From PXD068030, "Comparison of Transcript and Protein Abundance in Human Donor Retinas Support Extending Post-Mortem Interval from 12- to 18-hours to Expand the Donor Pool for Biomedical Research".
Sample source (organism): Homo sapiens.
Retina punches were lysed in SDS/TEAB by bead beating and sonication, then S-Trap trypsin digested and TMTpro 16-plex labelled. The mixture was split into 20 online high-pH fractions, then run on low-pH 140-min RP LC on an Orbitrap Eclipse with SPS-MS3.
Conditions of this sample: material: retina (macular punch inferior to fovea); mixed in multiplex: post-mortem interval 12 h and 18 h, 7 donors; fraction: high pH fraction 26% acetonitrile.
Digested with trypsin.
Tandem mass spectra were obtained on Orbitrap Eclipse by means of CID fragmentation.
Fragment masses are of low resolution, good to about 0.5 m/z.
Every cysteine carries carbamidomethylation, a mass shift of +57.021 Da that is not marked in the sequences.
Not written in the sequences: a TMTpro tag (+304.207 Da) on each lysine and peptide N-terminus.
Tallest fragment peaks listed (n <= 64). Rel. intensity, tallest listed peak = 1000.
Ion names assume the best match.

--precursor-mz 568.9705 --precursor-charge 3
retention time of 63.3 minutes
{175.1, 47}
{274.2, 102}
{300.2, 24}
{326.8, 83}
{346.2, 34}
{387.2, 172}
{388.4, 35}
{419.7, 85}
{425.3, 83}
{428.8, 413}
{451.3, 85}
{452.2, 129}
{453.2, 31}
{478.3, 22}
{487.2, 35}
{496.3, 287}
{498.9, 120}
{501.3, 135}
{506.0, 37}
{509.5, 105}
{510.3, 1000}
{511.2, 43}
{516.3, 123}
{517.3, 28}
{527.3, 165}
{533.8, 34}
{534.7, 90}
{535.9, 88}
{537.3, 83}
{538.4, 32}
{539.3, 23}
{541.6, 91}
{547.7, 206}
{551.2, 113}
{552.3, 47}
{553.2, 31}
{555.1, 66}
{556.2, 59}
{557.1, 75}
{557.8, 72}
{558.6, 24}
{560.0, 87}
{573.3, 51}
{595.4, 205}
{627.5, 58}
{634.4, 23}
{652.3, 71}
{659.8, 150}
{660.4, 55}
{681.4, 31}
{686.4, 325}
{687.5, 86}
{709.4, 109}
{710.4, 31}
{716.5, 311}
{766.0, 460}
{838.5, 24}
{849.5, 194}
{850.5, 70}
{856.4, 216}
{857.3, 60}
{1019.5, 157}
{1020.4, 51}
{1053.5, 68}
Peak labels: b6++ = 510.3; b11++ = 766.0; b5++ = 428.8; y6+ = 686.4; b10++ = 716.5; b5+ = 856.4; b8++ = 595.4; y7+ = 849.5; y3+ = 387.2; y9++ = 527.3; b6+ = 1019.5; b9++ = 659.8; b6-H2O++ = 501.3; b1+ = 452.2; y4+ = 516.3; y8++ = 498.9; b4+ = 709.4; y2+ = 274.2; y6+ M+1 = 687.5; b3++ = 326.8; y7++ = 425.3; a2+ = 537.3; b7-H2O++ = 557.8; b3+ = 652.3; y7+ M+1 = 850.5; y9+ = 1053.5; b5+ M+1 = 857.3; y11++ = 627.5; y5+ = 573.3; b6+ M+1 = 1020.4; y1+ = 175.1; y3+ M+1 = 388.4; a4+ = 681.4; b1+ M+1 = 453.2; b4+ M+1 = 710.4; y4+ M+1 = 517.3; b5-H2O+ = 838.5; b3-H2O+ = 634.4
Top hit: M(+15.99)ISGM(+15.99)YLGEIVR, probability 99%
Molecular formula: C68[13C]7H126N16[15N]2O22S2
Precursor mass error: -0.8 ppm
Intensity explained: 75%
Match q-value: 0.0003
Precursor neutral mass: 1703.890 Da